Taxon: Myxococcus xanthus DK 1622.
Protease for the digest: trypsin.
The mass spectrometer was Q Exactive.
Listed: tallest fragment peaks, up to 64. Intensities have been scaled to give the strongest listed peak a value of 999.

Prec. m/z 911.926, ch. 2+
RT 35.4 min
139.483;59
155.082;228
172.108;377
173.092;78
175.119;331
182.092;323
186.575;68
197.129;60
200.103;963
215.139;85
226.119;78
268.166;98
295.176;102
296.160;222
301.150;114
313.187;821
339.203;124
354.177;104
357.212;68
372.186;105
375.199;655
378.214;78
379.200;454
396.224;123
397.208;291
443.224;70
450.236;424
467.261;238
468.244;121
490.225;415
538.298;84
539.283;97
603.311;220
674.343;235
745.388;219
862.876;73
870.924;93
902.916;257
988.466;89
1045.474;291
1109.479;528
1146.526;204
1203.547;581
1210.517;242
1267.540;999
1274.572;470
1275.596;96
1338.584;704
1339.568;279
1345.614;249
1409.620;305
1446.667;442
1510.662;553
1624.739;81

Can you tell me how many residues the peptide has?
Length: 18 residues.

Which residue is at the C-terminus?
Arginine, R.

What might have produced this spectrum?
QAITAAGTGC(cam)M(ox)AAIDAER (almost certain)

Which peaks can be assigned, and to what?
155.08 -> TA-H2O internal; 172.11 -> a2; 173.09 -> TA internal; 175.12 -> y1; 182.09 -> b2-H2O; 197.13 -> IT-H2O internal; 200.10 -> b2; 215.14 -> IT internal; 295.18 -> b3-H2O; 296.16 -> b3-NH3; 301.15 -> TAAG internal; 313.19 -> b3; 357.21 -> AITA internal; 375.20 -> y3; 396.22 -> b4-H2O; 397.21 -> b4-NH3; 467.26 -> b5-H2O; 468.24 -> b5-NH3; 490.23 -> y4; 538.30 -> b6-H2O; 539.28 -> b6-NH3; 603.31 -> y5; 674.34 -> y6; 745.39 -> y7; 902.92 -> p-H2O 2+; 1045.47 -> y10-CH4SO; 1109.48 -> y10; 1146.53 -> y11-CH4SO; 1203.55 -> y12-CH4SO; 1210.52 -> y11; 1267.54 -> y12; 1274.57 -> y13-CH4SO; 1338.58 -> y13; 1345.61 -> y14-CH4SO; 1409.62 -> y14; 1446.67 -> y15-CH4SO; 1510.66 -> y15

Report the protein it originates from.
Thioredoxin reductase (trxB, Q1DAY1), residues 296 to 313.

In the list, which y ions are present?
y1, y3, y4, y5, y6, y7, y10, y11, y12, y13, y14 and y15.